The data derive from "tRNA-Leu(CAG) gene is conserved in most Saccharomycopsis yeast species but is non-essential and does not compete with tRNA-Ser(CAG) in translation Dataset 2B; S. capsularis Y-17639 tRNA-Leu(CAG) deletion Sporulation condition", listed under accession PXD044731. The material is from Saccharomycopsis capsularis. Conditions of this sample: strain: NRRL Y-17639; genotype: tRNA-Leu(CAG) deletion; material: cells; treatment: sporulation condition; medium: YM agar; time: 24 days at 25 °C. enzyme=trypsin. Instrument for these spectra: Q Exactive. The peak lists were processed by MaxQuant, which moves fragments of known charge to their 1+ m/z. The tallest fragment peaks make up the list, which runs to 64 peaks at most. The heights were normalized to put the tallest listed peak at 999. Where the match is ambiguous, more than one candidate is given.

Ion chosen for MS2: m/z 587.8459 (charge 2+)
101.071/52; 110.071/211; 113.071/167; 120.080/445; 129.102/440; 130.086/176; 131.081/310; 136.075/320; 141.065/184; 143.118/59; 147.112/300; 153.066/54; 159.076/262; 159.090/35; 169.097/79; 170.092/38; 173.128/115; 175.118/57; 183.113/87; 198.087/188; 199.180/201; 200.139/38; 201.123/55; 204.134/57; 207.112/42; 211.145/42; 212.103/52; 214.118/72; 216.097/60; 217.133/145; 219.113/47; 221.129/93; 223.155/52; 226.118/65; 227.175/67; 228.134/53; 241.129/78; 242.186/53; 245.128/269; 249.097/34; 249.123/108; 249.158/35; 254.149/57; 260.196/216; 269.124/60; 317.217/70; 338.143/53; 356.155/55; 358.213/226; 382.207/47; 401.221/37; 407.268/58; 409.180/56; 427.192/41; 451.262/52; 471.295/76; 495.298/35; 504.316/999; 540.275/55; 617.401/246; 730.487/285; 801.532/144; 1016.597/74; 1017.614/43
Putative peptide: GTGGTALLPFLK
Est. probability: 0.99
PTMs: none | Elemental formula: C55H91N13O15 | Calculated mass: 1173.6758 Da | Precursor error: +1.3 ppm | Protein match: Indoleamine 2,3-dioxygenase (DASC09_059910, A0AAV5QUR1) | Neutral mass: 1173.677 Da | Residues whose order the peaks leave open: G1-T2, G4-A6
Peak annotations:
120.080: immonium F
129.102: y1-H2O+
130.086: y1-NH3+
131.081: a2+
141.065: b2-H2O+
147.112: y1+
159.076: b2+
198.087: b3-H2O+
199.180: internal LL-CO
211.145: internal LP
216.097: b3+
217.133: internal PF-CO
227.175: internal LL
242.186: y2-H2O+
245.128: internal PF
260.196: y2+
356.155: b5-H2O+
358.213: internal LPF
407.268: y3+
427.192: b6-H2O+
471.295: y9-H2O++
504.316: y4+
540.275: b7-H2O+
617.401: y5+
730.487: y6+